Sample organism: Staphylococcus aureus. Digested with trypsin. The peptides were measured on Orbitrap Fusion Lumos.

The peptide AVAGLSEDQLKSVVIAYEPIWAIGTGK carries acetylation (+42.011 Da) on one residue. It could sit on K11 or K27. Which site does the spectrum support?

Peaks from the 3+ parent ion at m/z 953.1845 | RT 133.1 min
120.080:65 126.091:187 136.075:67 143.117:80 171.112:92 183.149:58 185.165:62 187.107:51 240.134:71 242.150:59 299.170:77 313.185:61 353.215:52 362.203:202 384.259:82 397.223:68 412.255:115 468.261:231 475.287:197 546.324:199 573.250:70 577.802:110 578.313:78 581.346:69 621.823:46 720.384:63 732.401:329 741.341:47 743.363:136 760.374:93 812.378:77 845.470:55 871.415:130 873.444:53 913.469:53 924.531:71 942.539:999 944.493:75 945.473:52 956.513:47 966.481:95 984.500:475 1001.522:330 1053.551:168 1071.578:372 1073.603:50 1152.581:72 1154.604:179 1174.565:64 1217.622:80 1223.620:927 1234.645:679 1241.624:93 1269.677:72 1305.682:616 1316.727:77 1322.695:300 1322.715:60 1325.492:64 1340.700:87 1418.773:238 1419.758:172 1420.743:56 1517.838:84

The modification lies on K11, hence AVAGLSEDQLK[Acetyl]SVVIAYEPIWAIGTGK. ion(s): y9 at 942.539, y11 at 1234.645 and y12 at 1305.682 | fits: K11 | does not fit: K27.

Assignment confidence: 90%
Fragment matches: 126.09 immonium K(ac)-NH3; 136.08 immonium Y; 143.12 a2; 171.11 b2; 187.11 y2-NH3; 242.15 b3; 299.17 b4; 362.20 y4; 384.26 a5; 397.22 int(PIW); 412.26 b5; 468.26 int(PIWA); 475.29 y5; 546.32 y6; 577.80 b11^2; 581.35 int(PIWAI); 720.38 b14^2; 732.40 y7; 743.36 b8; 871.42 b9; 924.53 y9-H2O; 942.54 y9; 966.48 b10-H2O; 984.50 b10; 1071.58 y10; 1154.60 b11; 1217.62 y11-NH3; 1223.62 b12-H2O; 1234.65 y11; 1241.62 b12; 1305.68 y12; 1322.70 b13-H2O; 1340.70 b13; 1418.77 y13; 1517.84 y14